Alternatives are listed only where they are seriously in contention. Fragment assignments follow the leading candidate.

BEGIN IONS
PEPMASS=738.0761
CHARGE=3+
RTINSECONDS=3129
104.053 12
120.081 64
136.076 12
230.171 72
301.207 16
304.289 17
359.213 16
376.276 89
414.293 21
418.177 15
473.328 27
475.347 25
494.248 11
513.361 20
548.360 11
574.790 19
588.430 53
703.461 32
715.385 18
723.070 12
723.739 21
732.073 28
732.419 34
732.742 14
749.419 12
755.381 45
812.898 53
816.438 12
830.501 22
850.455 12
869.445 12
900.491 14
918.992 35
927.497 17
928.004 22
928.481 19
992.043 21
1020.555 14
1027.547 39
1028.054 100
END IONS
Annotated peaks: 376.276 y1 +K[+229.1629], 475.347 y2 +V, 588.430 y3 +L, 703.461 y4 +D, 749.419 y12^2, 927.497 y15^2 +NIE, 359.213 b1 +[+229.1629]-E, 715.385 b4 +NIE, 816.438 b5 +T, 918.992 y15-17^2, 732.073 p-18^3, 230.171 whole tag, 928.004 y15^2 M+1
Potential peptides: {"[+229.1629]-ENIETVVTGSLDDLVK[+229.1629] + a sodium ion in place of a proton (+21.982 Da) (site open)": "40%", "other": "60%"}
Measured neutral mass: 2211.206 Da

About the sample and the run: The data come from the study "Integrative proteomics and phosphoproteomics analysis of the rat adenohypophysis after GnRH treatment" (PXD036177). The sample was sourced from Rattus norvegicus. Recorded for this sample: material: adenohypophysis; multiplexed conditions: negative control and GnRH (gonadorelin) treated. Protein cleavage by trypsin. Instrument and fragmentation method: Q Exactive HF, HCD.